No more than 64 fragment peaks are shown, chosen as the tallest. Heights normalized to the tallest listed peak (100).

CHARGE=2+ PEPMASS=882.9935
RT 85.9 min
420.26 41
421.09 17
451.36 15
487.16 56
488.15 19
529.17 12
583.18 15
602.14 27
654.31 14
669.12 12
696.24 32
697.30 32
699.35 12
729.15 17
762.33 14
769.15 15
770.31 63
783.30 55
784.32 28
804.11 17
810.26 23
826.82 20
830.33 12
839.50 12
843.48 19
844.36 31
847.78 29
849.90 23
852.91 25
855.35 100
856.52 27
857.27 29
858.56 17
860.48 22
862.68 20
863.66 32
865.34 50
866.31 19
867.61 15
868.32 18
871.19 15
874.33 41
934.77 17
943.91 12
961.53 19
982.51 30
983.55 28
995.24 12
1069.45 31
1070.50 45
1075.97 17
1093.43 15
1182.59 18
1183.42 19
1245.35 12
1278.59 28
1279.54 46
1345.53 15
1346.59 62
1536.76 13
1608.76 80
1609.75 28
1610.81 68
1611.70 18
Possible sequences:
1. (tmtpro)-DYLSPVLADLAQR, probable, 95%
Modifications: a TMTpro tag on the N-terminus
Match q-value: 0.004
Protein match: Ribosome-releasing factor 2, mitochondrial (GFM2, Q969S9)
Residues: 699-711
Precursor neutral mass: 1763.972 Da
Residues whose order the peaks leave open: P5-A8, L10-R13
Peak identities: y4 = 487.16; y5 = 602.14; y9 = 982.51; y10 = 1069.45; y11 = 1182.59; y12 = 1345.53; b1 = 420.26; b2 = 583.18; b3 = 696.24; b4 = 783.30; b9 = 1278.59; prec-H2O^2 = 874.33; y4 isotope = 488.15; b4 isotope = 784.32

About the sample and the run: The sample is from Homo sapiens. Digestion protease: trypsin. Instrument used: Orbitrap Fusion Lumos. Fragmentation used: CID. Expect fragment mass errors of up to 0.5 m/z.